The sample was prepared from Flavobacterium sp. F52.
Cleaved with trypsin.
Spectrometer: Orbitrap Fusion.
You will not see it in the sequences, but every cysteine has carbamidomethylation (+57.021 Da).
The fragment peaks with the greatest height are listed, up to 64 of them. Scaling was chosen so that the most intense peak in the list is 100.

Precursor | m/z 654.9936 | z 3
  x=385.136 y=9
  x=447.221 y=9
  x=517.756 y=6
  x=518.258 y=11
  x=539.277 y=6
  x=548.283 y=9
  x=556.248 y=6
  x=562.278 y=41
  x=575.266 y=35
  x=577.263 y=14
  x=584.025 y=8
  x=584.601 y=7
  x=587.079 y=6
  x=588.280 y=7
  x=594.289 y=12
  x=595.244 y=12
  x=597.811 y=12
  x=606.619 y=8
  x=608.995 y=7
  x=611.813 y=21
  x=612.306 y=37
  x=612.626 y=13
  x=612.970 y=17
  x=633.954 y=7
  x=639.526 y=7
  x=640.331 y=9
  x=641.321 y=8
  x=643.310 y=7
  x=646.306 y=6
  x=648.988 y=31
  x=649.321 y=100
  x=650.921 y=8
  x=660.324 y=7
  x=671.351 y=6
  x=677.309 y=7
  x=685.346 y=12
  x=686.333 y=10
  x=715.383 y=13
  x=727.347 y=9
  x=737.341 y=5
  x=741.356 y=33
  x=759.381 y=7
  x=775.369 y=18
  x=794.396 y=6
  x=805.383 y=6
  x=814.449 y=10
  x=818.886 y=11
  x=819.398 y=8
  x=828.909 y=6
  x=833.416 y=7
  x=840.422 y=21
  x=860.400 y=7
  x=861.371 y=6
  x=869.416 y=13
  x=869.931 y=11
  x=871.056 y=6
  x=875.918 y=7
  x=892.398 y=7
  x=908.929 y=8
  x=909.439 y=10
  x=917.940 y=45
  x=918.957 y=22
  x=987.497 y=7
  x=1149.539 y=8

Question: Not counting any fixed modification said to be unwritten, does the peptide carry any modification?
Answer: Yes; deamidation on N9.

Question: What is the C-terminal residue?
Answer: That is lysine (K).

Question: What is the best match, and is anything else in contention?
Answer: KPTSPFGVN[Deamidated]GHVFFANDK
Certainty: 99%
Close rivals: nothing close

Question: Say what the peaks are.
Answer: [(447.221, "y4"), (594.289, "y5"), (741.356, "y6"), (840.422, "y7"), (517.756, "y9^2"), (1149.539, "y10"), (575.266, "y10^2"), (775.369, "y14^2"), (818.886, "y15^2"), (869.416, "y16^2"), (917.940, "y17^2"), (715.383, "b7"), (814.449, "b8"), (562.278, "b11^2"), (611.813, "b12^2"), (685.346, "b13^2"), (794.396, "b15^2"), (908.929, "b17^2"), (577.263, "y5-17"), (860.400, "y16-18^2"), (909.439, "y17-17^2"), (641.321, "b6-17"), (648.988, "precursor-18^3"), (649.321, "precursor-17^3")]

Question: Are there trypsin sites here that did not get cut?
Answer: No missed cleavages.